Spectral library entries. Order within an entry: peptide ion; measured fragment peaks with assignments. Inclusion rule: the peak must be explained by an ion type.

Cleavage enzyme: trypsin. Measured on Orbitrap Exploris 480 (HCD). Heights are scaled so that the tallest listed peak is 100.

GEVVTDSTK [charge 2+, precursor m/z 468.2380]
- 129.102 = 100 = y(1)-H2O
- 130.086 = 24 = y(1)-NH3
- 147.113 = 43 = y(1)
- 159.076 = 50 = a(2)
- 169.060 = 4 = b(2)-H2O
- 187.071 = 55 = b(2)
- 230.150 = 9 = y(2)-H2O
- 248.160 = 19 = y(2)
- 258.145 = 9 = a(3)
- 286.140 = 17 = b(3)
- 335.193 = 19 = y(3)
- 450.216 = 11 = y(4)
- 459.228 = 5 = parent-H2O++
- 551.265 = 48 = y(5)
- 632.324 = 6 = y(6)-H2O
- 650.333 = 46 = y(6)
- 749.404 = 24 = y(7)
Estimated confidence: 0.99